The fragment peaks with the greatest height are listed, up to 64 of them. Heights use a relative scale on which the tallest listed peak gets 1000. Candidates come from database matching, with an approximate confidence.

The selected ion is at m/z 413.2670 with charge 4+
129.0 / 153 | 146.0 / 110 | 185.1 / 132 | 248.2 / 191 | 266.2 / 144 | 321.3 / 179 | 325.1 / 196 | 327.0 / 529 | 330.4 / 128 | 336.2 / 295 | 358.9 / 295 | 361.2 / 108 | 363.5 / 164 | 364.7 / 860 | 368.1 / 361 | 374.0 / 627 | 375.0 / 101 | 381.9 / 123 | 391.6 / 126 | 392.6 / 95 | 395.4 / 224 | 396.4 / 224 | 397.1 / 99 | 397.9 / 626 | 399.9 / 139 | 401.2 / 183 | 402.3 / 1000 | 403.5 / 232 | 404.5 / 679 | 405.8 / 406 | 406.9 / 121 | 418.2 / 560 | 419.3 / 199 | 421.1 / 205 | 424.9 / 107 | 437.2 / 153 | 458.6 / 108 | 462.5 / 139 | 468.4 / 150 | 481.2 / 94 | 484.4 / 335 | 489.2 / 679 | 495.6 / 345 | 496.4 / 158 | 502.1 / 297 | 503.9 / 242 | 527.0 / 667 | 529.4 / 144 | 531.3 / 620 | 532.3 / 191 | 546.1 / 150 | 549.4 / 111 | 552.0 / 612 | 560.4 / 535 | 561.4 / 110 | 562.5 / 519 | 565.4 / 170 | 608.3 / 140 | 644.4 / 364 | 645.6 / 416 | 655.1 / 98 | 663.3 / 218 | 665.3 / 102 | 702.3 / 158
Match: [+57.0215]-KRPATAKPVLLGITK
Reliability: tentative
Runners-up: K[+57.0215]RPATAKPVLLGITK, speculative; KRPATAK[+57.0215]PVLLGITK, speculative
The doubt is over which residue is modified.
Observed mass: 1649.039 Da
Marked peaks under the best match: {"y2": 248.2, "y3": 361.2, "b10(3+)": 374.0, "b7(2+)": 405.8, "y4": 418.2, "y4 13C": 419.3, "y14(3+)": 489.2, "b9(2+)": 503.9, "y5": 531.3, "y5 13C": 532.3, "b10(2+)": 560.4, "y6": 644.4, "b12(2+)": 645.6, "y13(2+)": 655.1, "b6-NH3": 665.3}

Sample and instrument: Organism: Staphylococcus aureus subsp. aureus str. Newman. Experimental condition: strain: Newman; material: cells; medium: chemically defined medium without methionine; treatment: methionine addition after methionine deprivation; dose: 10 mM methionine; time: 60 min after methionine addition; method: Orbitrap Elite, label-free. The digestion used trypsin. Fragmentation was carried out by CID. Fragment masses are of low resolution, good to about 0.5 m/z.